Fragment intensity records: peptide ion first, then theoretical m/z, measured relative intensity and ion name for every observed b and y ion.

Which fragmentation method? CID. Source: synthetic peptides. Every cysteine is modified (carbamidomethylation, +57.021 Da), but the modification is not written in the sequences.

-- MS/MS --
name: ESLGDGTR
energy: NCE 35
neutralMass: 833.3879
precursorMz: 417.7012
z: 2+
#ProductMz,INTENSITY,ion
175.119,194,y1
217.082,191,b2
253.122,11,y5(2+)
276.167,116,y2
309.664,400,y6(2+)
330.166,53,b3
333.188,999,y3
353.180,24,y7(2+)
387.187,75,b4
448.215,355,y4
502.214,54,b5
505.237,778,y5
559.236,18,b6
618.321,163,y6
660.284,15,b7
705.353,22,y7

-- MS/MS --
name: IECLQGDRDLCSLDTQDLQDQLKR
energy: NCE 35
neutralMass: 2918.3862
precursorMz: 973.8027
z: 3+
#ProductMz,INTENSITY,ion
303.214,59,y2
330.195,9,y5(2+)
394.225,24,y6(2+)
403.165,200,b3
416.298,85,y3
450.767,383,y7(2+)
508.280,175,y8(2+)
516.249,69,b4
544.245,770,b9(2+)
544.357,770,y4
572.309,119,y9(2+)
622.833,999,y10(2+)
644.307,83,b5
659.383,581,y5
680.347,294,y11(2+)
680.803,294,b11(2+)
701.329,93,b6
780.405,288,y13(2+)
780.861,288,b13(2+)
787.442,672,y6
816.356,273,b7
838.374,212,b14(2+)
860.420,355,y14(2+)
888.898,186,b15(2+)
900.526,726,y7
916.962,811,y15(2+)
952.927,119,b16(2+)
1010.441,245,b17(2+)
1015.553,817,y8
1052.526,718,y17(2+)
1066.983,113,b18(2+)
1087.484,499,b9
1110.040,81,y18(2+)
1131.012,72,b19(2+)
1138.550,348,y19(2+)
1143.612,229,y9
1188.526,386,b20(2+)
1200.568,476,b10
1202.580,389,y20(2+)
1244.659,493,y10
1252.555,156,b21(2+)
1259.122,42,y21(2+)
1309.097,110,b22(2+)
1359.686,431,y11
1360.598,701,b11
1373.145,119,b23(2+)
1447.630,204,b12
1472.770,112,y12
1559.802,51,y13
1560.714,360,b13
1675.741,384,b14
1719.833,37,y14
1776.789,65,b15
1832.917,14,y15
1904.848,20,b16
1947.944,6,y16

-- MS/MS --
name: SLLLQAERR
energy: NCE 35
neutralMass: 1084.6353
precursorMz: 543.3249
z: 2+
#ProductMz,INTENSITY,ion
175.119,237,y1
201.123,235,b2
266.154,1,y4(2+)
314.207,477,b3
330.183,17,y5(2+)
331.220,999,y2
386.725,88,y6(2+)
427.292,98,b4
443.267,242,y7(2+)
456.269,12,b8(2+)
460.263,41,y3
499.809,29,y8(2+)
531.300,78,y4
555.350,35,b5
626.387,105,b6
659.358,71,y5
755.430,496,b7
772.442,82,y6
885.526,10,y7
911.531,365,b8

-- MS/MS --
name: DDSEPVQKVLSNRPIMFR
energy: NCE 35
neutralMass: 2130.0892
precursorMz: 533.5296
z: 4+
#ProductMz,INTENSITY,ion
175.119,6,y1
227.118,6,y3(2+)
231.061,56,b2
318.093,8,b3
322.187,1,y2
332.186,1,y5(2+)
378.546,7,y9(3+)
410.237,2,y6(2+)
447.136,12,b4
450.209,15,b8(2+)
453.228,13,y3
454.268,31,y11(3+)
467.258,43,y7(2+)
499.743,22,b9(2+)
510.774,148,y8(2+)
522.602,14,b14(3+)
544.189,17,b5
556.285,33,b10(2+)
560.297,4,b15(3+)
562.328,419,y14(3+)
566.312,4,y4
567.316,107,y9(2+)
599.801,30,b11(2+)
603.977,4,b16(3+)
605.342,48,y15(3+)
616.850,23,y10(2+)
634.352,999,y16(3+)
643.257,6,b6
653.000,4,b17(3+)
656.823,5,b12(2+)
663.365,5,y5
672.695,18,y17(3+)
680.898,5,y11(2+)
734.873,5,b13(2+)
744.927,3,y12(2+)
771.316,8,b7
783.400,1,b14(2+)
794.461,3,y13(2+)
819.466,2,y6
842.988,5,y14(2+)
899.411,7,b8
907.509,1,y15(2+)
998.479,5,b9

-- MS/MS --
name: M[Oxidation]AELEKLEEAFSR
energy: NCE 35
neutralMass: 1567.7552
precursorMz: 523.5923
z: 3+
#ProductMz,INTENSITY,ion
175.119,20,y1
205.113,23,y3(2+)
219.080,201,b2
240.632,23,y4(2+)
262.151,134,y2
305.153,25,y5(2+)
348.122,265,b3
359.676,13,b6(2+)
369.674,34,y6(2+)
409.219,377,y3
416.218,56,b7(2+)
426.217,108,y7(2+)
461.206,95,b4
480.257,538,y4
480.739,538,b8(2+)
490.264,279,y8(2+)
554.785,285,y9(2+)
580.779,167,b10(2+)
590.249,114,b5
609.299,446,y5
611.327,999,y10(2+)
654.313,49,b11(2+)
675.849,944,y11(2+)
697.829,10,b12(2+)
711.367,328,y12(2+)
718.344,105,b6
738.342,205,y6
831.428,76,b7
851.426,93,y7
960.471,31,b8
979.521,7,y8
1089.513,14,b9
1160.550,4,b10
1221.647,1,y10

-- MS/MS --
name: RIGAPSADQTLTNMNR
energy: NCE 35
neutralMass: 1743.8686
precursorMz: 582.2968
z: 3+
#ProductMz,INTENSITY,ion
175.119,46,y1
210.605,8,y3(2+)
248.156,21,b5(2+)
270.192,9,b2
289.162,75,y2
318.150,31,y5(2+)
327.190,17,b7(2+)
327.214,17,b3
374.692,59,y6(2+)
384.704,59,b8(2+)
398.251,64,b4
420.202,107,y3
425.216,44,y7(2+)
448.733,135,b9(2+)
489.245,34,y8(2+)
495.304,78,b5
499.257,406,b10(2+)
534.245,257,y4
546.759,324,y9(2+)
555.799,999,b11(2+)
582.277,7,y10(2+)
582.336,7,b6
606.323,433,b12(2+)
635.293,563,y5
653.373,77,b7
663.344,155,b13(2+)
674.320,36,y12(2+)
709.838,47,y13(2+)
728.864,276,b14(2+)
738.349,36,y14(2+)
748.377,319,y6
768.400,75,b8
785.886,236,b15(2+)
794.891,21,y15(2+)
849.425,89,y7
896.458,46,b9
977.483,29,y8
997.506,52,b10
1110.590,8,b11
1211.638,9,b12
1325.681,2,b13

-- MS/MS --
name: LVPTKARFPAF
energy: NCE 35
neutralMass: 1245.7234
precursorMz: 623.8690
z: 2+
#ProductMz,INTENSITY,ion
213.160,48,b2
237.123,5,y2
270.181,2,b5(2+)
310.213,6,b3
319.176,2,y5(2+)
334.176,85,y3
354.695,2,y6(2+)
383.750,141,b7(2+)
411.260,10,b4
457.285,9,b8(2+)
481.245,85,y4
505.811,21,b9(2+)
539.355,5,b5
541.329,999,b10(2+)
567.327,183,y10(2+)
610.392,21,b6
637.346,110,y5
708.383,424,y6
766.493,57,b7
836.478,263,y7
913.562,109,b8
937.525,115,y8
1010.615,5,b9
1034.578,619,y9
1081.652,122,b10
1133.647,1,y10

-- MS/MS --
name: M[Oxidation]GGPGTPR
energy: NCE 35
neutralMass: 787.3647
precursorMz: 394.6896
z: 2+
#ProductMz,INTENSITY,ion
175.119,51,y1
205.064,541,b2
262.086,421,b3
264.150,72,y5(2+)
272.172,569,y2
292.661,104,y6(2+)
321.172,14,y7(2+)
359.138,109,b4
373.219,132,y3
416.160,31,b5
430.241,75,y4
517.208,255,b6
527.294,999,y5
584.315,209,y6
614.260,13,b7
641.337,77,y7

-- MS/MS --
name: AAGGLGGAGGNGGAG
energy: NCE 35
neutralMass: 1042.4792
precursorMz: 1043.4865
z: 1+
#ProductMz,INTENSITY,ion
375.162,9,y5
427.230,8,b6
432.184,11,y6
484.251,16,b7
489.205,138,y7
555.289,150,b8
560.242,101,y8
612.310,65,b9
617.264,230,y9
669.331,77,b10
674.285,543,y10
783.374,375,b11
787.369,159,y11
840.396,176,b12
844.391,211,y12
897.417,191,b13
901.412,999,y13
968.454,692,b14
972.449,39,y14

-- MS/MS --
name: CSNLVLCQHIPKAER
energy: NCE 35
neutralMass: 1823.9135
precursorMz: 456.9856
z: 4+
#ProductMz,INTENSITY,ion
175.119,44,y1
188.103,2,y3(2+)
200.787,25,y5(3+)
238.482,3,y6(3+)
248.070,54,b2
252.150,11,y4(2+)
284.168,9,y7(3+)
300.677,86,y5(2+)
304.162,35,y2
357.219,69,y6(2+)
362.113,97,b3
375.199,42,y3
380.198,136,y9(3+)
417.892,759,y10(3+)
425.748,149,y7(2+)
450.915,739,y11(3+)
475.197,398,b4
484.248,34,b12(3+)
488.610,127,y12(3+)
489.778,130,y8(2+)
503.294,25,y4
526.624,383,y13(3+)
550.941,54,b14(3+)
555.635,404,y14(3+)
569.793,999,y9(2+)
574.265,182,b5
600.346,161,y5
626.335,831,y10(2+)
675.869,159,y11(2+)
687.349,57,b6
713.430,20,y6
725.868,12,b12(2+)
732.411,26,y12(2+)
825.908,1,b14(2+)
847.380,4,b7
850.489,19,y7
978.548,5,y8

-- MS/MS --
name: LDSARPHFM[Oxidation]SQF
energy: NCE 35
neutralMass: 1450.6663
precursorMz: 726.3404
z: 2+
#ProductMz,INTENSITY,ion
229.118,7,b2
294.145,26,y2
316.150,10,b3
381.177,39,y3
387.187,7,b4
389.204,3,b7(2+)
406.673,1,y6(2+)
455.200,2,y7(2+)
462.738,17,b8(2+)
528.212,74,y4
533.250,12,y8(2+)
536.256,154,b9(2+)
543.289,425,b5
568.769,20,y9(2+)
579.772,91,b10(2+)
612.285,617,y10(2+)
640.341,26,b6
643.801,999,b11(2+)
669.798,53,y11(2+)
675.281,143,y5
777.400,321,b7
812.340,24,y6
909.392,423,y7
924.469,247,b8
1065.493,42,y8
1071.504,177,b9
1136.531,8,y9
1158.536,54,b10
1223.563,16,y10
1286.595,2,b11
1338.590,1,y11

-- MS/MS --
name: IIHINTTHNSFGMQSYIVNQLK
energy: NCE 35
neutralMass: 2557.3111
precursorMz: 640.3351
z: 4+
#ProductMz,INTENSITY,ion
227.175,39,b2
239.163,8,b4(2+)
260.197,67,y2
296.184,11,b5(2+)
301.187,31,y5(2+)
357.729,162,y6(2+)
364.234,11,b3
388.255,42,y3
439.261,224,y7(2+)
477.318,42,b4
482.777,91,y8(2+)
489.578,59,b13(3+)
502.298,348,y4
532.265,141,b14(3+)
561.275,205,b15(3+)
566.299,48,b10(2+)
589.294,20,y15(3+)
591.361,51,b5
601.367,999,y5
612.326,200,y10(2+)
615.630,101,b16(3+)
622.977,246,y16(3+)
653.324,189,b17(3+)
656.660,11,y17(3+)
668.344,218,b12(2+)
686.347,93,b18(3+)
692.409,9,b6
694.674,29,y18(3+)
714.371,762,y12(2+)
714.451,762,y6
724.362,81,b19(3+)
732.369,28,y19(3+)
733.864,147,b13(2+)
757.887,37,y13(2+)
767.048,107,b20(3+)
778.055,49,y20(3+)
793.457,37,b7
797.893,372,b14(2+)
804.742,408,b21(3+)
814.909,44,y14(2+)
815.750,32,y21(3+)
841.409,458,b15(2+)
877.514,198,y7
883.438,16,y15(2+)
922.941,582,b16(2+)
930.516,224,b8
933.962,24,y16(2+)
964.546,143,y8
979.483,139,b17(2+)
984.486,11,y17(2+)
1041.507,5,y18(2+)
1044.558,9,b9
1092.605,13,y9
1150.068,39,b20(2+)
1166.579,3,y20(2+)
1280.667,7,y11
1335.680,2,b12
1466.721,5,b13

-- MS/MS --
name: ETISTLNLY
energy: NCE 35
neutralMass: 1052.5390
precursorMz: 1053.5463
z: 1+
#ProductMz,INTENSITY,ion
295.165,3,y2
344.182,14,b3
409.208,21,y3
431.214,16,b4
522.292,58,y4
532.261,29,b5
623.340,85,y5
645.345,125,b6
710.372,109,y6
759.388,234,b7
823.456,78,y7
872.472,999,b8
924.504,4,y8

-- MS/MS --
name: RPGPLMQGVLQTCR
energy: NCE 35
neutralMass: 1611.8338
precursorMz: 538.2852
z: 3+
#ProductMz,INTENSITY,ion
156.095,2,b3(2+)
168.078,1,y2(2+)
175.119,27,y1
218.602,3,y3(2+)
254.161,58,b2
261.163,43,b5(2+)
282.632,31,y4(2+)
311.183,7,b3
326.684,38,b6(2+)
335.150,112,y2
339.174,179,y5(2+)
390.713,237,b7(2+)
408.235,34,b4
417.219,72,y7(2+)
419.224,105,b8(2+)
436.197,331,y3
468.758,852,b9(2+)
481.248,110,y8(2+)
521.319,130,b5
525.300,999,b10(2+)
564.256,483,y4
589.329,283,b11(2+)
603.310,15,y10(2+)
639.853,234,b12(2+)
652.360,89,b6
677.340,735,y5
680.347,96,y12(2+)
719.868,54,b13(2+)
728.874,14,y13(2+)
776.408,45,y6
780.419,72,b7
833.430,141,y7
837.440,70,b8
936.508,154,b9
961.488,20,y8
1049.592,29,b10
1092.529,2,y9